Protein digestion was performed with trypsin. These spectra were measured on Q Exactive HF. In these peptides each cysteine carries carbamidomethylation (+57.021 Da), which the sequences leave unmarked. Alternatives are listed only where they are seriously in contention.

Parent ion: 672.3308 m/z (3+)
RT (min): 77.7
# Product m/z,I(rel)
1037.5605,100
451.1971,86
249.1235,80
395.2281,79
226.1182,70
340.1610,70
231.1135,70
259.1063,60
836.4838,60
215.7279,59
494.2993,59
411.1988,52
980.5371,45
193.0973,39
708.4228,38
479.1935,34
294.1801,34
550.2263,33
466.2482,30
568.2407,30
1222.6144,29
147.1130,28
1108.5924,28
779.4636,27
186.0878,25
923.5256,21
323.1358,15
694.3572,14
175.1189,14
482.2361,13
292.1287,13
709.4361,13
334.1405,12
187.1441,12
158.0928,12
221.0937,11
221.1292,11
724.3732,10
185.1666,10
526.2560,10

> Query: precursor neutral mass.
Mass (neutral) 2013.971 Da, computed as (m/z − 1.00728) × 3.

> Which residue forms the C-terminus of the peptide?
Lysine [K].

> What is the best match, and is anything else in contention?
EFGYAPQNAGGSGATIVTFK
Conf.: high, 99%

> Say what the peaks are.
{"147.11": "y1", "158.09": "internal NA-CO", "186.09": "internal NA", "193.10": "internal GY-CO", "221.09": "internal GY", "226.12": "internal PQ", "249.12": "a2", "259.11": "b2-H2O", "292.13": "internal GYA", "294.18": "y2", "334.14": "b3", "340.16": "internal PQN", "395.23": "y3", "411.20": "internal APQN", "479.19": "b4-H2O", "494.30": "y4", "550.23": "b5-H2O", "568.24": "b5", "708.42": "y6", "724.37": "y15^2", "779.46": "y7", "836.48": "y8", "923.53": "y9", "980.54": "y10", "1037.56": "y11", "1108.59": "y12"}